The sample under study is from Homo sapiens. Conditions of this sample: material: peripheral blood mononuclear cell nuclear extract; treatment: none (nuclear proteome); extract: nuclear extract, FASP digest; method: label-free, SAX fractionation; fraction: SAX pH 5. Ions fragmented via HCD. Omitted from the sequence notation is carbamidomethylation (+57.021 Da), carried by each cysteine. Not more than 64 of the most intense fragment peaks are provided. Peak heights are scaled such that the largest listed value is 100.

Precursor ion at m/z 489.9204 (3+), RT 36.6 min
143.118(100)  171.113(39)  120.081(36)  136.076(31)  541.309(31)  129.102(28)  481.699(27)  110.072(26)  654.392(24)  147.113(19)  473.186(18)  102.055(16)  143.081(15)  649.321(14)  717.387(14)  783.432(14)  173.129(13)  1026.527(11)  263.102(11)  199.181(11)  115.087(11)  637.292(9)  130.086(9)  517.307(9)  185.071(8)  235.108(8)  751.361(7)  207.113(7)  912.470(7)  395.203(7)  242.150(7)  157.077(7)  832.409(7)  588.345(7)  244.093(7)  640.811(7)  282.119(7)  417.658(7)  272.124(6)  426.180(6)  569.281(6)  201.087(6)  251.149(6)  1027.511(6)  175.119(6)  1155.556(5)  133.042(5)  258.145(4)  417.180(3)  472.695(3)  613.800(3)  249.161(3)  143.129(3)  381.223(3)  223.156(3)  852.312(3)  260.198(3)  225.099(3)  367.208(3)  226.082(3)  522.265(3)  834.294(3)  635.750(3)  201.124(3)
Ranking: {"AVAAENEEIGSHIK": 0.99}
Molecular formula: C62H102N18O23
Theoretical neutral mass: 1466.7365 Da
Explained intensity: 60%
Bond coverage: 10 of 13
Source protein: Talin-1 (TLN1, Q9Y490)
Position in protein: 1904-1917
Protein's organism: Homo sapiens
Measured neutral mass: 1466.739 Da
Order not shown by the fragments: A1-V2, G10-H12
Explained peaks: 147.113 (y1), 260.198 (y2), 541.309 (y5), 654.392 (y6), 783.432 (y7), 912.470 (y8), 1026.527 (y9), 1155.556 (y10), 613.800 (y11^2), 649.321 (y12^2), 171.113 (b2), 242.150 (b3), 129.102 (y1-H2O), 130.086 (y1-NH3), 569.281 (y10-H2O^2), 640.811 (y12-NH3^2), 143.118 (a2), 115.087 (internal AA-CO), 143.081 (internal AA), 201.087 (internal AE), 223.156 (internal HI-CO), 225.099 (internal SH), 226.082 (internal EN-H2O), 244.093 (internal EN), 251.149 (internal HI), 258.145 (internal IGS), 272.124 (internal AAE), 282.119 (internal GSH), 395.203 (internal IGSH), 102.055 (imm(E)), 110.072 (imm(H))